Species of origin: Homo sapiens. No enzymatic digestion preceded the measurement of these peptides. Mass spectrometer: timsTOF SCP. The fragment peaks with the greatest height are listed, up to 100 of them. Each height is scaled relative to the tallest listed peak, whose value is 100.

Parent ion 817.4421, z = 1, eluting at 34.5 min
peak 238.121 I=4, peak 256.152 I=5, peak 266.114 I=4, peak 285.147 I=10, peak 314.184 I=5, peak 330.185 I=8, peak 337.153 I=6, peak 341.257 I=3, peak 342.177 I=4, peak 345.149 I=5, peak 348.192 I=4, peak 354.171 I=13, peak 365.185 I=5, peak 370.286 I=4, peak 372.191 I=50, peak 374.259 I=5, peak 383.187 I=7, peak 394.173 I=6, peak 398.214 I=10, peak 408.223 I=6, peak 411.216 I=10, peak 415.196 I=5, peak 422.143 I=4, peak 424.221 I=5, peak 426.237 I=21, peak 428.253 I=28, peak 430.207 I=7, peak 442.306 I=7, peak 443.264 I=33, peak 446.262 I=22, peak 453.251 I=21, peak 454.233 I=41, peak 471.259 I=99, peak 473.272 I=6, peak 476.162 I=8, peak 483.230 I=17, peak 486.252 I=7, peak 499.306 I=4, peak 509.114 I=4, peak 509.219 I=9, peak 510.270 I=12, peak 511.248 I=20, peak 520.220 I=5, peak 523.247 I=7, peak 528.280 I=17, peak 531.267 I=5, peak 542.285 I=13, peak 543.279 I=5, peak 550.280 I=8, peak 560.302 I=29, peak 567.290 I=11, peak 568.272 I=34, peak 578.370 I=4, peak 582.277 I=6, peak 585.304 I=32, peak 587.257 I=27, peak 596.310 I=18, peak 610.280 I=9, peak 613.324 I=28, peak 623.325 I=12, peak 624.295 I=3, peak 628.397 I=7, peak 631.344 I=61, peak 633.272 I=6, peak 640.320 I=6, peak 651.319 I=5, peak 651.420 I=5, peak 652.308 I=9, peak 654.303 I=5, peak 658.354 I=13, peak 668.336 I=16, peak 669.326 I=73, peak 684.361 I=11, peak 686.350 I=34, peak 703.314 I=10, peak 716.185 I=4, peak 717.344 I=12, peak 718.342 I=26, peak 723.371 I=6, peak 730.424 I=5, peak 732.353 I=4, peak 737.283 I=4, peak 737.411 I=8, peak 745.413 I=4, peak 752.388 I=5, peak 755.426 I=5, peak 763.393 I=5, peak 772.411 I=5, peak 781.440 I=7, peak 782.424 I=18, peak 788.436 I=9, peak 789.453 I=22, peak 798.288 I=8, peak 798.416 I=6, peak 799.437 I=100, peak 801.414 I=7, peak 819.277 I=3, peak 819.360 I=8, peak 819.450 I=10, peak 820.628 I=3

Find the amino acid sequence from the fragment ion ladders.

Neutral precursor mass: 816.435 Da, from m/z 817.4421 at charge 1+.

y ladder as read from the C-terminus, with water plus a proton (19.018) as the base:
y 446.262: +427.244 = an unread stretch
y 560.302: +114.040 = N
y 631.344: +71.042 = A
y 730.424: +99.080 = V
Between the last y ion and the whole peptide (MH+): 87.02 = S

b ions in order from the N-terminus, measured from a proton (1.007):
b 372.191: +371.184 = an unread stretch
b 471.259: +99.068 = V
b 528.280: +57.021 = G
b 585.304: +57.024 = G
b 686.350: +101.046 = T
From the last b ion up to MH+ less water: 113.08 = L/I

Peptide match SVANVGGTL; calc. mass 816.434 Da. The ladders do not distinguish L from I.

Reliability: 99%
Matched peaks: {"int. ANVG": 342.18, "b4": 372.19, "y5-18": 428.25, "a5": 443.26, "y5": 446.26, "b5-18": 453.25, "b5-17": 454.23, "b5": 471.26, "b6-18": 510.27, "b6-17": 511.25, "b6": 528.28, "y6-17": 543.28, "y6": 560.30, "b7-18": 567.29, "b7-17": 568.27, "b7": 585.30, "y7-18": 613.32, "y7": 631.34, "a8": 658.35, "b8-18": 668.34, "b8-17": 669.33, "b8": 686.35, "y8": 730.42, "parent-18": 799.44}